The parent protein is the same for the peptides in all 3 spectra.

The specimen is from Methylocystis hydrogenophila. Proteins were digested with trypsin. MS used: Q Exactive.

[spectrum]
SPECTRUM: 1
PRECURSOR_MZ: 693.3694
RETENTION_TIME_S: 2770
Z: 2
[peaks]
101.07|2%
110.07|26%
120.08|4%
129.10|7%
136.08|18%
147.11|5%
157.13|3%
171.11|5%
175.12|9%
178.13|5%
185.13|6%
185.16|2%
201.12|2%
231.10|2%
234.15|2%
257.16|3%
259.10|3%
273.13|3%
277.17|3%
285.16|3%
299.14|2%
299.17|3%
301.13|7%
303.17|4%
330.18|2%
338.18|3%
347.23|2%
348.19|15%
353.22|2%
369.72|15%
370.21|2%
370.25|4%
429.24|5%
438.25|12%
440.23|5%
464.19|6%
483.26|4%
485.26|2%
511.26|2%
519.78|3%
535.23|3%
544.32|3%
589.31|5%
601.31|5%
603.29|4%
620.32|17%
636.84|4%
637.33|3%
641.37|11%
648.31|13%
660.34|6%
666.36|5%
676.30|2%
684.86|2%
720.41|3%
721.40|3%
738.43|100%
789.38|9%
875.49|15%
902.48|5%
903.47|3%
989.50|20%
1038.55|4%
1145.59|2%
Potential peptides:
#1 IAYYHPPGGVGVR [0.99]
Identified fragments:
110.07 imm H
136.08 imm Y
157.13 a2
175.12 y1
185.13 b2
257.16 y2-NH3
273.13 internal YH-CO
301.13 internal YH
330.18 b3-H2O
348.19 b3
369.72 y8^2
438.25 y9^2
464.19 internal YYH
483.26 a4
511.26 b4
519.78 y10^2
535.23 internal AYYH
544.32 y6
601.31 y11^2
620.32 a5
641.37 y7
648.31 b5
684.86 parent-NH3^2
721.40 y8-NH3
738.43 y8
875.49 y9
1038.55 y10

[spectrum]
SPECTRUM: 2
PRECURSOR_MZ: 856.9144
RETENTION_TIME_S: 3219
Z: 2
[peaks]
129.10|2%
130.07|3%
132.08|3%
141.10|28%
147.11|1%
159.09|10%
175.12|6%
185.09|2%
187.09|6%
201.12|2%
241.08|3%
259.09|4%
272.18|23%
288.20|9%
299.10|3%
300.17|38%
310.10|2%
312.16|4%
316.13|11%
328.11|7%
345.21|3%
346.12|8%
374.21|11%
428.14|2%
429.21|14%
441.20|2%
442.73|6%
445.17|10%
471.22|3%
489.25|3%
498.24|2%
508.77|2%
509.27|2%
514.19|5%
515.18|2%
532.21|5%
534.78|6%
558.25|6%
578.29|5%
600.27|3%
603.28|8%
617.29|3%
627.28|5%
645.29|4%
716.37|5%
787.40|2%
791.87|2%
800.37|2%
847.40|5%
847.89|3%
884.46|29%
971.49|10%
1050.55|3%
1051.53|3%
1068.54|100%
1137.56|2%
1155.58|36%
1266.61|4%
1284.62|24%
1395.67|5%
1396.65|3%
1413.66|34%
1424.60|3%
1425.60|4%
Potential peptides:
#1 IWEESPSPALNDAQR [0.99]
Identified fragments:
159.09 imm W
175.12 y1
185.09 internal SP
241.08 internal EE-H2O
259.09 internal EE
272.18 a2
300.17 b2
316.13 internal WE
328.11 internal EES-H2O
346.12 internal EES
374.21 y3
429.21 b3
442.73 y8^2
445.17 internal WEE
489.25 y4
532.21 internal WEES
534.78 y10^2
558.25 b4
578.29 y11^2
603.28 y5
617.29 a5
627.28 b5-H2O
645.29 b5
716.37 y6
787.40 y7
800.37 y14^2
884.46 y8
971.49 y9
1051.53 y10-NH3
1068.54 y10
1137.56 y11-H2O
1155.58 y11
1266.61 y12-H2O
1284.62 y12
1413.66 y13

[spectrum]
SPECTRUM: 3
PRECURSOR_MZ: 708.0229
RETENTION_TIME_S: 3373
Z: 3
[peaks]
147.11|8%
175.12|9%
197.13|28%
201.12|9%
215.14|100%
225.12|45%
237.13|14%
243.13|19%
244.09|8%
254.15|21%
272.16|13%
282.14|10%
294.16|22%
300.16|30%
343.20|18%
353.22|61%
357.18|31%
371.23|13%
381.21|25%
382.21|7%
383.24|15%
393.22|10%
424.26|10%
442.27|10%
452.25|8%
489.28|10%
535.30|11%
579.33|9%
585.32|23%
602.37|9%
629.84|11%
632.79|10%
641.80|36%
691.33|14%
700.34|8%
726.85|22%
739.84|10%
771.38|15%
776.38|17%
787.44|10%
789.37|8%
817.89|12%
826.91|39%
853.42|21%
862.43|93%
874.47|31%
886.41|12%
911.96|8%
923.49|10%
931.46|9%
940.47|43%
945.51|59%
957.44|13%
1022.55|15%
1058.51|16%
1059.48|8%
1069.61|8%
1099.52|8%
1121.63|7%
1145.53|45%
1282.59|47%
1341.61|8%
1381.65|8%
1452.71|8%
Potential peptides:
#1 ELGVATVAVHSTADADAMHVK [0.99]
Identified fragments:
147.11 y1
201.12 internal TV
215.14 a2
225.12 b2-H2O
237.13 internal VH
243.13 b2
272.16 a3
282.14 b3-H2O
300.16 b3
343.20 internal ATVA
371.23 internal VATV
381.21 b4-H2O
383.24 y3
452.25 b5-H2O
489.28 b10^2
585.32 y5
632.79 y12-H2O^2
641.80 y12^2
691.33 y13^2
700.34 y6
726.85 y14^2
771.38 y7
776.38 y15^2
826.91 y16^2
853.42 y17-H2O^2
862.43 y17^2
886.41 y8
911.96 y18^2
931.46 y19-H2O^2
940.47 y19^2
957.44 y9
1145.53 y11
1282.59 y12
1381.65 y13

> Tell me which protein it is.
Biotin carboxylase (accC, A0ABX6EGJ5, Methylocystis rosea).

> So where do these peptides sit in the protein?
ELGVATVAVHSTADADAMHVK (23-43), IWEESPSPALNDAQR (238-252), IAYYHPPGGVGVR (353-365).

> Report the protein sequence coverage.
49 of 452 residues covered (11%).